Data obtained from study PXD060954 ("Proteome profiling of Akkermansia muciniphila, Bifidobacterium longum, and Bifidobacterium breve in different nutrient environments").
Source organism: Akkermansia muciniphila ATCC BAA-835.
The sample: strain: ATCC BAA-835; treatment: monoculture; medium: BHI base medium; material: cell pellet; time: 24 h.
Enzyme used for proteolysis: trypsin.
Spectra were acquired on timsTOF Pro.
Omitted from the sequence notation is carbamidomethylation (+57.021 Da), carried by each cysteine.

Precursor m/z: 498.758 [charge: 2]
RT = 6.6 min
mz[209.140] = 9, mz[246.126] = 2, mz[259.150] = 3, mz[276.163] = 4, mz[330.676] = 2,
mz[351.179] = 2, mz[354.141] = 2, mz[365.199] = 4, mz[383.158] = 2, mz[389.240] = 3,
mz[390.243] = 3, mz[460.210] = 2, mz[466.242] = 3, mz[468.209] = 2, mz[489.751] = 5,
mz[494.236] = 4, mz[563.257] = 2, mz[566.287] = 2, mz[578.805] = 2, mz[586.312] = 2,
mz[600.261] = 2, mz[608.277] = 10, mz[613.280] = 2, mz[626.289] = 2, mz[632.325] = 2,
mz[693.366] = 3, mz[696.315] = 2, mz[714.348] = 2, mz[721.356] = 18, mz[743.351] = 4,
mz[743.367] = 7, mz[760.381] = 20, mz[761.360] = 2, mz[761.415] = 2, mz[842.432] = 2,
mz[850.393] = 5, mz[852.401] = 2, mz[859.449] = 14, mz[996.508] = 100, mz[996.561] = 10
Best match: HVQENLEK 99%
Mods: none; Monoisotopic mass: 995.5036 Da; Share of listed intensity explained: 74%; Protein: GntR domain protein (Amuc_1180, B2URC0); Position in protein: 173-180; Residues the ladder does not order: none
Peak identities: 389.240 -> y3+ +LEK, 632.325 -> y5+ +EN, 760.381 -> y6+ +Q, 859.449 -> y7+ +V, 494.236 -> b4+, 608.277 -> b5+ +N, 721.356 -> b6+ +L, 850.393 -> b7+ +E, 743.351 -> y6-NH3+, 842.432 -> y7-NH3+, 209.140 -> a2+, 466.242 -> a4+, 693.366 -> a6+, 489.751 -> parent-H2O++, 996.508 -> parent+